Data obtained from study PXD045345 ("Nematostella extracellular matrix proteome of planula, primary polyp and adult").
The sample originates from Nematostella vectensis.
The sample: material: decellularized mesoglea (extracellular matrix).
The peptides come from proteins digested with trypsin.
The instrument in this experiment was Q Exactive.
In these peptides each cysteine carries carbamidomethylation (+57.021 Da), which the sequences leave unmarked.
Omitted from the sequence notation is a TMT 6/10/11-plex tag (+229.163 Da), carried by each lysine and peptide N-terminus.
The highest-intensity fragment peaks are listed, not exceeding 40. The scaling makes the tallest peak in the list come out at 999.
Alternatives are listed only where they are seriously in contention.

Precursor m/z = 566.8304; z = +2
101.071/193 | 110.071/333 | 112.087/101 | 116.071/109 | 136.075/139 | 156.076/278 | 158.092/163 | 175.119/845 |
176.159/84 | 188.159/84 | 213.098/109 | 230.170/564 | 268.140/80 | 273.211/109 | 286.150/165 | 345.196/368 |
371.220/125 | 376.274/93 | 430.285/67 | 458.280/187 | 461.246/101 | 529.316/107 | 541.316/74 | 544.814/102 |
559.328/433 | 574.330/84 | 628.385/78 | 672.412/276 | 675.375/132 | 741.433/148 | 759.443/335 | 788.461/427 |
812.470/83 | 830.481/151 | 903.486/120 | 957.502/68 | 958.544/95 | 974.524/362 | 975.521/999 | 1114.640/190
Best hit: DLTISAQR
Est. probability: 0.99
Modified residues: only the fixed ones
Formula: C45[13C]4H86N13[15N]O16
Precursor error: +1.0 ppm
Species: Nematostella vectensis
Residues whose order the peaks leave open: none
Identified fragments:
101.071/193 = imm Q | 110.071/333 = n/a | 112.087/101 = imm R-NH3 | 116.071/109 = n/a | 136.075/139 = n/a | 156.076/278 = n/a | 158.092/163 = y1-NH3 | 175.119/845 = y1 |
176.159/84 = n/a | 188.159/84 = n/a | 213.098/109 = n/a | 230.170/564 = tag ion | 268.140/80 = n/a | 273.211/109 = n/a | 286.150/165 = y2-NH3 | 345.196/368 = b1 |
371.220/125 = n/a | 376.274/93 = n/a | 430.285/67 = a2 | 458.280/187 = b2 | 461.246/101 = y4 | 529.316/107 = n/a | 541.316/74 = b3-H2O | 544.814/102 = n/a |
559.328/433 = b3 | 574.330/84 = y5 | 628.385/78 = n/a | 672.412/276 = b4 | 675.375/132 = y6 | 741.433/148 = b5-H2O | 759.443/335 = b5 | 788.461/427 = y7 |
812.470/83 = b6-H2O | 830.481/151 = b6 | 903.486/120 = n/a | 957.502/68 = n/a | 958.544/95 = b7 | 974.524/362 = n/a | 975.521/999 = n/a | 1114.640/190 = n/a